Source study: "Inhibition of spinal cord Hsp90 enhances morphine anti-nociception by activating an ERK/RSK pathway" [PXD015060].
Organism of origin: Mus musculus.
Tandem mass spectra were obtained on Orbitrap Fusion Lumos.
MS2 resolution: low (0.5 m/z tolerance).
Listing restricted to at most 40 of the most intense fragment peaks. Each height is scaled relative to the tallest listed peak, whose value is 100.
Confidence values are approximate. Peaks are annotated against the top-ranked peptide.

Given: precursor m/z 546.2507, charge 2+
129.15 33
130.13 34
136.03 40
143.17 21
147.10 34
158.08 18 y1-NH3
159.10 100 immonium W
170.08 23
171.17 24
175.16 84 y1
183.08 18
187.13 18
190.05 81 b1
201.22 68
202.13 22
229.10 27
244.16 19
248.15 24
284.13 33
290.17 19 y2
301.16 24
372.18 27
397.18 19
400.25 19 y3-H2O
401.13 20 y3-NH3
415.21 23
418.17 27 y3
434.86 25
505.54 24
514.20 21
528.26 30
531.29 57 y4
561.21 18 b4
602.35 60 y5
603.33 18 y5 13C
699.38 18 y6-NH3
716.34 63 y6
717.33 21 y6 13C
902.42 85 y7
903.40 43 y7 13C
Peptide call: [+42.0106]-M[+15.9949]WNALQDR [near certain]
Modified residues: acetylation on the N-terminus and oxidation on M1; Chemical formula: C46H70N14O15S; Precursor mass error: +0.2 ppm; Bonds covered: 7 of 7; Observed mass: 1090.487 Da